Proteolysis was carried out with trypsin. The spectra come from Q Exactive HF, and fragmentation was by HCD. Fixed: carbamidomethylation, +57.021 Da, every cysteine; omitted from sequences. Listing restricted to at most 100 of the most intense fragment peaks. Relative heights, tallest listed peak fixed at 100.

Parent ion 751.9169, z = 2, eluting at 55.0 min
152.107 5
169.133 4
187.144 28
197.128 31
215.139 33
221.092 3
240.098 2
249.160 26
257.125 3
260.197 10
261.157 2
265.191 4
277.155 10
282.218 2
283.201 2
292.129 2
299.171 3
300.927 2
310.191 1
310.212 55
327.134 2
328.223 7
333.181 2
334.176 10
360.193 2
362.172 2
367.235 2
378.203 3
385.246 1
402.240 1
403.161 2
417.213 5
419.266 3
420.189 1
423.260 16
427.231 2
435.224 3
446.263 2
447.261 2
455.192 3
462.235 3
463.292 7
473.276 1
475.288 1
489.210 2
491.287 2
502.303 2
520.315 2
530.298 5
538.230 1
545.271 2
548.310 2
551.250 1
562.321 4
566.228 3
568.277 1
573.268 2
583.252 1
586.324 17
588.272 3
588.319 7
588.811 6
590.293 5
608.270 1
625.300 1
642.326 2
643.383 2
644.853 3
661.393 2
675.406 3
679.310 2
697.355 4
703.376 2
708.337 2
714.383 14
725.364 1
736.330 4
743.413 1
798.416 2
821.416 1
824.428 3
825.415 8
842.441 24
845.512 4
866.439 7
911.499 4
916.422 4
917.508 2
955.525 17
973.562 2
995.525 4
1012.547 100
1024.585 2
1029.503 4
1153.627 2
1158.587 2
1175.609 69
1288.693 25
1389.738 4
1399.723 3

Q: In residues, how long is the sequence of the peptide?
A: Length: 12 residues.

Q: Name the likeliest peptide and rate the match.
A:
1. LTLYGLQQYYIK - 99%

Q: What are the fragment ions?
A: {"a2+": 187.144, "b2-H2O+": 197.128, "b2+": 215.139, "int YG": 221.092, "int LY-CO": 249.160, "int QQ": 257.125, "y2+": 260.197, "int LY": 277.155, "int QY": 292.129, "int GLQ": 299.171, "b3-H2O+": 310.212, "int YY": 327.134, "b3+": 328.223, "int LYG": 334.176, "int TLY-H2O": 360.193, "int TLY": 378.203, "int QQY": 420.189, "y3+": 423.260, "int GLQQ": 427.231, "int TLYG": 435.224, "int LYGL": 447.261, "int QYY": 455.192, "int YGLQ": 462.235, "a4+": 463.292, "b4-H2O+": 473.276, "b4+": 491.287, "a5+": 520.315, "b5-H2O+": 530.298, "b5+": 548.310, "int QYYI": 568.277, "int QQYY": 583.252, "y4+": 586.324, "b6-H2O+": 643.383, "y10++": 644.853, "b6+": 661.393, "y5-NH3+": 697.355, "y5+": 714.383, "y6-NH3+": 825.415, "y6+": 842.441, "b8+": 917.508, "y7+": 955.525, "y8-NH3+": 995.525, "y8+": 1012.547, "y9-NH3+": 1158.587, "y9+": 1175.609, "y10+": 1288.693, "y11+": 1389.738}

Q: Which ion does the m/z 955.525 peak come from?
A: At m/z 955.525: y7+, corresponding to the last 7 residues (LQQYYIK), charge 1+.

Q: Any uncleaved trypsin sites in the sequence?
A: No site was missed.